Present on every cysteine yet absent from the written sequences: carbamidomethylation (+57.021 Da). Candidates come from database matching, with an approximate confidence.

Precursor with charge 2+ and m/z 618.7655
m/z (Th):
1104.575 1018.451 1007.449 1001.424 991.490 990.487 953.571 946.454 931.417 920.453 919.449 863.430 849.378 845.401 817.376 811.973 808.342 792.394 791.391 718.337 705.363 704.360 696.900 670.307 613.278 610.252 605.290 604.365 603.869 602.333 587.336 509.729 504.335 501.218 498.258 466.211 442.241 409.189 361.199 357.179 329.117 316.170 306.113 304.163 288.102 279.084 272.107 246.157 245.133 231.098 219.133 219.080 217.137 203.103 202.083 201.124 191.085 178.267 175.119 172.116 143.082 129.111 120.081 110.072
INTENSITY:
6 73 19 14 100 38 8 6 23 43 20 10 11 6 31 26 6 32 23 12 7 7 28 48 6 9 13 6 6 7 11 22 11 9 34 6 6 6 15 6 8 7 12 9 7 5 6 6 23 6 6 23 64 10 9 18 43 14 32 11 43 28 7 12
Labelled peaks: 110.07 = immonium H | 120.08 = immonium F | 175.12 = y1 | 191.09 = a2 | 219.08 = b2 | 288.10 = b3-H2O | 306.11 = b3 | 361.20 = y2 | 409.19 = y6++ | 466.21 = y7++ | 498.26 = y3 | 501.22 = y8-NH3++ | 509.73 = y8++ | 610.25 = prec-NH3++ | 670.31 = y5 | 817.38 = y6 | 931.42 = y7 | 1001.42 = y8-NH3 | 1018.45 = y8
Peptide call: SMSNFGDHWR (confidence 0.99)
Modified residues: none
Cleavages seen: 7 of 9
Neutral mass: 1235.516 Da
Order taken from the database: S1-M2, G6-D7
Probable co-eluting peptide: MLAGASVTEEAR, charge 2, m/z 617.81; its peaks: 245.13 = b2 | 246.16 = y2 | 316.17 = b3 | 605.29 = y5 | 704.36 = y6 | 791.39 = y7 | 919.45 = y9 | 990.49 = y10

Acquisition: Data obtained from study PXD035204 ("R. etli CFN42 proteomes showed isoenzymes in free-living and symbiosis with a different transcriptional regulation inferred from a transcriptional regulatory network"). The biological material was derived from Rhizobium etli CFN 42. Conditions of this sample: strain: CFN42; material: free-living cells; setting: free-living culture; time: 6 h growth; medium: minimal medium with ammonium chloride and succinate. Digestion enzyme: trypsin. Instrument: LTQ, HCD.